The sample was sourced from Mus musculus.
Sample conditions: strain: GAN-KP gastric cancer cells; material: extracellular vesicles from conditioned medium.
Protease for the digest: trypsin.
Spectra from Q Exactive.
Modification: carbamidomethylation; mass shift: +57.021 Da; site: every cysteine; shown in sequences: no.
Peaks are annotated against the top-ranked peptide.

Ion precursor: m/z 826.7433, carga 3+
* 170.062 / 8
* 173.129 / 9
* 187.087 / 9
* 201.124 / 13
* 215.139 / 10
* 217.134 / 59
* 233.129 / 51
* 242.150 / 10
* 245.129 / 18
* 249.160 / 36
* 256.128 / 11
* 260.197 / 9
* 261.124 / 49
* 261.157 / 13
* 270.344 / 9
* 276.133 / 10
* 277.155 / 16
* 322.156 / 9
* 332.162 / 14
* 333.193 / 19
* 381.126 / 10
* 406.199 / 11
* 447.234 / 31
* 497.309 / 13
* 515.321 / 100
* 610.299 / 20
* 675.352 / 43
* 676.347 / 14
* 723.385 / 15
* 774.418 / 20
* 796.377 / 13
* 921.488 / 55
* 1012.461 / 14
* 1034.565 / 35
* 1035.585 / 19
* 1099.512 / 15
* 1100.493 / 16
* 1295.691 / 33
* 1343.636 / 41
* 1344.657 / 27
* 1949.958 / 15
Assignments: 260.197 y2, 515.321 y5, 675.352 y6, 774.418 y7, 921.488 y8, 1034.565 y9, 277.155 b2, 406.199 b3, 796.377 b6, 201.124 y4-NH3^2+, 497.309 y5-H2O, 249.160 a2, 256.128 int. PGT
Suggested sequence: YLEVQYECVPYIFVCPGTLK 90%
Modifications: only the fixed ones; Error: +2.8 ppm; Matched intensity: 40%; Backbone bonds with an ion: 9 of 19; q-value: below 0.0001; Protein: Adhesion G protein-coupled receptor L2 (Adgrl2, A0A0G2JDE3); Residues: 122-141; Organism: Mus musculus; Measured neutral mass: 2477.208 Da; Order taken from the database: Y1-L2, V4-Y6, E7-Y11, P16-T18, L19-K20